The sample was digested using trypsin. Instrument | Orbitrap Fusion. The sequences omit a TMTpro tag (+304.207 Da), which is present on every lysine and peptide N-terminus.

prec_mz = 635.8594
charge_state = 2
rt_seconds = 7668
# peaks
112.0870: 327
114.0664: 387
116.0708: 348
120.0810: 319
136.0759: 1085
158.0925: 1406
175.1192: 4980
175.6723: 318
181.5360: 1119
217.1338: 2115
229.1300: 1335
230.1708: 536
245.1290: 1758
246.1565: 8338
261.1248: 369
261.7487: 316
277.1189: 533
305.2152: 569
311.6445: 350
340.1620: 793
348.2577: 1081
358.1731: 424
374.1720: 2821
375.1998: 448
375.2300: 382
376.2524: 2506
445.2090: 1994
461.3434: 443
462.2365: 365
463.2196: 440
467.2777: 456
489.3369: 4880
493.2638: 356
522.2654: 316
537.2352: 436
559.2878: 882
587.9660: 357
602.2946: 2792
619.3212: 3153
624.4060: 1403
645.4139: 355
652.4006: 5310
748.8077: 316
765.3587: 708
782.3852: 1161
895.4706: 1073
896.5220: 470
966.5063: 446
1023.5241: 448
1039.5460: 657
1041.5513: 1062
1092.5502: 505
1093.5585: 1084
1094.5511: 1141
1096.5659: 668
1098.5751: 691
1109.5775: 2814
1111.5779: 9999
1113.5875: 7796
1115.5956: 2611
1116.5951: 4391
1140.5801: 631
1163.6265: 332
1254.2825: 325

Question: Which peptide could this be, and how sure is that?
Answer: ALYPFEAR, confident

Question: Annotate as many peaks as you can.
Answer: R-17 immonium 112.09 | F immonium 120.08 | Y immonium 136.08 | y(1)-17 158.09 | y(1) 175.12 | int PF-28 217.13 | y(2)-17 229.13 | int PF 245.13 | y(2) 246.16 | int YP 261.12 | int FE 277.12 | tag ion 305.22 | a(1) 348.26 | y(3)-17 358.17 | int PFE 374.17 | y(3) 375.20 | b(1) 376.25 | int PFEA 445.21 | a(2) 461.34 | b(2) 489.34 | y(4) 522.27 | int YPFE 537.24 | y(5)-17 602.29 | y(5) 619.32 | a(3) 624.41 | b(3) 652.40 | y(6)-17 765.36 | y(6) 782.39 | y(7) 895.47 | b(5) 896.52